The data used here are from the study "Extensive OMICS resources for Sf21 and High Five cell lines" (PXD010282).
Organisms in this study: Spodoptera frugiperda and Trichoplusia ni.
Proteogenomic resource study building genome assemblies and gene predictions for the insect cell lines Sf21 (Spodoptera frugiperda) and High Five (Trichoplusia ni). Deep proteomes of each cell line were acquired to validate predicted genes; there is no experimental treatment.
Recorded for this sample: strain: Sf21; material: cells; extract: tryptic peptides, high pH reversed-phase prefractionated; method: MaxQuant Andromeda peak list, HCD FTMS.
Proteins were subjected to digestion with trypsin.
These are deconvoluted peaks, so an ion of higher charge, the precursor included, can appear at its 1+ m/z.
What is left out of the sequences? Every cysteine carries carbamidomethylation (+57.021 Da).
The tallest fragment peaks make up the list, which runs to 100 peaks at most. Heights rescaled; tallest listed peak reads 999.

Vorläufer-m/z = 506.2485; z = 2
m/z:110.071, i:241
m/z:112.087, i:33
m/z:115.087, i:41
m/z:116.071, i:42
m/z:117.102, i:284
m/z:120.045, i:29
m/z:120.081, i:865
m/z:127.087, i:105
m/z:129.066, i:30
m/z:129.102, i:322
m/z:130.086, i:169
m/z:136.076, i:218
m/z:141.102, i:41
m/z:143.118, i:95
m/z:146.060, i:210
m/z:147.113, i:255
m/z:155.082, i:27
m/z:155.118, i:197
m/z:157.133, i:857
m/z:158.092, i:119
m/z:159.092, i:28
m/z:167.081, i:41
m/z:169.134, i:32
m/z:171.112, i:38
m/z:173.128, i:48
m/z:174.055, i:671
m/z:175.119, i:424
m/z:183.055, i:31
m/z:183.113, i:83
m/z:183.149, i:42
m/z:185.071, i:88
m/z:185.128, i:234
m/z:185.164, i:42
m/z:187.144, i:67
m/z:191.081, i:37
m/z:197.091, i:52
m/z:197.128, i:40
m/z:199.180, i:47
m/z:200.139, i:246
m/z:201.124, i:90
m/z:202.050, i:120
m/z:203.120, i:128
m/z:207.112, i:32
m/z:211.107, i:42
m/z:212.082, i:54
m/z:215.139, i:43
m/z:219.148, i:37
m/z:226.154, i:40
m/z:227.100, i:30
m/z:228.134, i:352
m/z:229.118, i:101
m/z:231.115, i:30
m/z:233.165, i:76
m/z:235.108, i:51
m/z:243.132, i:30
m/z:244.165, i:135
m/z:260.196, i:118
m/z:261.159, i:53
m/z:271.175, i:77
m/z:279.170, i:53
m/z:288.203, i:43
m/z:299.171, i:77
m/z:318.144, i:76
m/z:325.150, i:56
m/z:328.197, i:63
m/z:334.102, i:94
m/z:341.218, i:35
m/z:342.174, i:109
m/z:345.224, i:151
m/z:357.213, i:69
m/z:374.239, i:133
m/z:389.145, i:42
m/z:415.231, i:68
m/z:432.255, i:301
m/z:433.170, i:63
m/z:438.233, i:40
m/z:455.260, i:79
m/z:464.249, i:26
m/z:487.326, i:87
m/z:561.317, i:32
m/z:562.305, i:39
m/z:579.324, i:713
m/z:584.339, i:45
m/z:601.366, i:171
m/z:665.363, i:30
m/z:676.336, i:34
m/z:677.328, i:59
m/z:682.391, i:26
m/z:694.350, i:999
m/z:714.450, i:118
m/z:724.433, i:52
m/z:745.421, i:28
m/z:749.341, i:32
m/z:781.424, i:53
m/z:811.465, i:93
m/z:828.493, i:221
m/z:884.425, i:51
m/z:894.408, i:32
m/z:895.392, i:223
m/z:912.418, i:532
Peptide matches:
- VW[+31.9898]DFSGLR	highly likely, 90%
Calculated monoisotopic mass: 1010.4821 Da
Backbone bonds with an ion: 7 of 7
Measured neutral mass: 1010.482 Da
Order not shown by the fragments: none
Annotation:
- y6, 694.350
- F immonium, 120.081
- y5, 579.324
- y7, 912.418
- y1, 175.119
- y4, 432.255
- y7-NH3, 895.392
- y3, 345.224
- y1-NH3, 158.092
- y2-NH3, 271.175
- b2, 318.144
- y4-NH3, 415.231
- y3-NH3, 328.197
- b3, 433.170
- y6-NH3, 677.328
- y2, 288.203
- y6-H2O, 676.336
- R-NH3 immonium, 112.087
- y7-H2O, 894.408
- y5-H2O, 561.317
- W immonium, 159.092